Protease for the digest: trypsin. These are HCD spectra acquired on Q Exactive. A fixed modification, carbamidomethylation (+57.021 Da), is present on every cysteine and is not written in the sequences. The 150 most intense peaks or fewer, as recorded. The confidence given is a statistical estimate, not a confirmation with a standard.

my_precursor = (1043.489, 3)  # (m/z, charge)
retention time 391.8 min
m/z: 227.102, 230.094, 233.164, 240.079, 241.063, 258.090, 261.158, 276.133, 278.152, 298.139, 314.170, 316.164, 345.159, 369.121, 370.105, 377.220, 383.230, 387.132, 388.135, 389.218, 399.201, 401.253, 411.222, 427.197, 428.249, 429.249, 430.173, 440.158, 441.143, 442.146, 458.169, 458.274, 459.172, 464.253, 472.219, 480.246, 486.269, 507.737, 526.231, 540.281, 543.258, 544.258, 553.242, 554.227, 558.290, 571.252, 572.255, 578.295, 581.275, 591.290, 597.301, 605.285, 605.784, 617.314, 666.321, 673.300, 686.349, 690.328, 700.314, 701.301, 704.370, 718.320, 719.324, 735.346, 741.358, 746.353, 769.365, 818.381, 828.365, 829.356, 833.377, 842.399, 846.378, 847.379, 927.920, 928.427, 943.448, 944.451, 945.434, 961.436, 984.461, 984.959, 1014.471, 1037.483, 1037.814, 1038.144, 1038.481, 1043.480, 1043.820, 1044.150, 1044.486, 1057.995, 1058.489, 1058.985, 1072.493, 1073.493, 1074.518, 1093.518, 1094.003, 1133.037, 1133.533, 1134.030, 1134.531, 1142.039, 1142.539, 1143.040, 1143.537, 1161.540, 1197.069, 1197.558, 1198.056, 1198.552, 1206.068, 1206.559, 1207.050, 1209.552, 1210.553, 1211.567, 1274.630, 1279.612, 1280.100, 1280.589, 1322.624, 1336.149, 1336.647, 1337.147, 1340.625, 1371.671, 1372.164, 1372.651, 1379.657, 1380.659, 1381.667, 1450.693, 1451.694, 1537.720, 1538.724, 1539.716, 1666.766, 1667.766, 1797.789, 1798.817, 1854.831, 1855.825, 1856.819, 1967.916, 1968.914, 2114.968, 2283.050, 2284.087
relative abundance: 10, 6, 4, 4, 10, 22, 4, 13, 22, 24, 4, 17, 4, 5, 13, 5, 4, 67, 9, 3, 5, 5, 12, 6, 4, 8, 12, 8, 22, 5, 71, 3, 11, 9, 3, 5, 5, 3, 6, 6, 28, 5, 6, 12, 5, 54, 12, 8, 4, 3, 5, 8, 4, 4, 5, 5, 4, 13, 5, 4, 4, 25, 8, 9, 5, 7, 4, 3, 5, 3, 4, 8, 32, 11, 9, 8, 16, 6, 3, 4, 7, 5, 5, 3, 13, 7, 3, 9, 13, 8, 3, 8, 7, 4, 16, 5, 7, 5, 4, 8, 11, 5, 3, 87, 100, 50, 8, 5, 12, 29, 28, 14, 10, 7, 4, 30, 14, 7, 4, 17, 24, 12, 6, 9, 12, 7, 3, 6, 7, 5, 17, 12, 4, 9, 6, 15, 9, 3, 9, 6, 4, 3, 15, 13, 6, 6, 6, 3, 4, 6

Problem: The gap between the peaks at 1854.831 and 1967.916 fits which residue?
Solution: Observed difference: 113.085. Matching residue: leucine or isoleucine (L/I). Residue mass: 113.084.

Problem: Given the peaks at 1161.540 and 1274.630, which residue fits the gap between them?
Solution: The gap is 113.090, which matches leucine or isoleucine (L/I), residue mass 113.084.

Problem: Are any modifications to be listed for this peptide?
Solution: Nope.

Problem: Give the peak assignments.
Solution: 227.10 -> int PE | 230.09 -> a(2) | 233.16 -> int LF-CO | 240.08 -> b(2)-H2O | 258.09 -> b(2) | 261.16 -> int LF | 276.13 -> int FQ | 278.15 -> y(2) | 298.14 -> int PEA | 314.17 -> int EAL | 316.16 -> int PAF | 369.12 -> b(3)-H2O | 377.22 -> y(3) | 387.13 -> b(3) | 388.14 -> b(3)+i | 389.22 -> int LFQ | 411.22 -> int PEAL | 429.25 -> int PAFL | 430.17 -> a(4) | 440.16 -> b(4)-H2O | 458.17 -> b(4) | 459.17 -> b(4)+i | 464.25 -> y(4) | 486.27 -> int LFQP | 543.26 -> a(5) | 544.26 -> a(5)+i | 553.24 -> b(5)-H2O | 558.29 -> int PEALF | 571.25 -> b(5) | 572.26 -> b(5)+i | 578.30 -> y(5) | 605.29 -> y(10)(2+) | 605.78 -> y(10)(2+)+i | 617.31 -> int PAFLGM | 686.35 -> int PEALFQ | 690.33 -> y(12)(2+) | 700.31 -> b(6)-H2O | 718.32 -> b(6) | 719.32 -> b(6)+i | 741.36 -> y(6) | 769.37 -> y(14)(2+) | 818.38 -> a(7) | 828.37 -> b(7)-H2O | 829.36 -> b(7)-NH3 | 842.40 -> y(7) | 846.38 -> b(7) | 847.38 -> b(7)+i | 927.92 -> y(17)(2+) | 928.43 -> y(17)(2+)+i | 984.46 -> y(18)(2+) | 984.96 -> y(18)(2+)+i | 1014.47 -> b(9) | 1037.48 -> precursor-H2O(3+) | 1037.81 -> precursor-NH3(3+) | 1038.14 -> precursor-NH3(3+)+i | 1038.48 -> precursor-NH3(3+)+2i | 1043.48 -> precursor(3+) | 1043.82 -> precursor(3+)+i | 1044.15 -> precursor(3+)+2i | 1044.49 -> precursor(3+)+3i | 1058.00 -> y(19)(2+) | 1058.49 -> y(19)(2+)+i | 1058.99 -> y(19)(2+)+2i | 1072.49 -> y(9) | 1073.49 -> y(9)+i | 1133.04 -> y(21)-H2O(2+) | 1133.53 -> a(10) | 1134.53 -> a(10)+i | 1142.04 -> y(21)(2+) | 1142.54 -> y(21)(2+)+i | 1143.04 -> y(21)(2+)+2i | 1143.54 -> y(21)(2+)+3i | 1161.54 -> b(10) | 1197.07 -> y(22)-H2O(2+) | 1197.56 -> y(22)-NH3(2+) | 1198.06 -> y(22)-NH3(2+)+i | 1198.55 -> y(22)-NH3(2+)+2i | 1206.07 -> y(22)(2+) | 1206.56 -> y(22)(2+)+i | 1209.55 -> y(10) | 1210.55 -> y(10)+i | 1274.63 -> b(11) | 1279.61 -> y(23)(2+) | 1322.62 -> y(11) | 1336.15 -> y(24)(2+) | 1336.65 -> y(24)(2+)+i | 1337.15 -> y(24)(2+)+2i | 1371.67 -> y(25)(2+) | 1372.16 -> y(25)(2+)+i | 1379.66 -> y(12) | 1380.66 -> y(12)+i | 1381.67 -> y(12)+2i | 1450.69 -> y(13) | 1451.69 -> y(13)+i | 1537.72 -> y(14) | 1538.72 -> y(14)+i | 1539.72 -> y(14)+2i | 1666.77 -> y(15) | 1667.77 -> y(15)+i | 1854.83 -> y(17) | 1855.83 -> y(17)+i | 1856.82 -> y(17)+2i | 1967.92 -> y(18) | 1968.91 -> y(18)+i | 2114.97 -> y(19)

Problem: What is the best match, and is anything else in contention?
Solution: CPEALFQPAFLGMESAGIHETTYNSVMK (confidence 0.99)

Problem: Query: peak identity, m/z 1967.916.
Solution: The peak at m/z 1967.916 is y(18): the last 18 residues (LGMESAGIHETTYNSVMK), charge 1+.

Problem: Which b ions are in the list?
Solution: b2, b3, b4, b5, b6, b7, b9, b10 and b11.

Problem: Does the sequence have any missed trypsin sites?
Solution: No.

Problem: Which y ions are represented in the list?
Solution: y2, y3, y4, y5, y6, y7, y9, y10, y11, y12, y13, y14, y15, y17, y18, y19, y21, y22, y23, y24 and y25.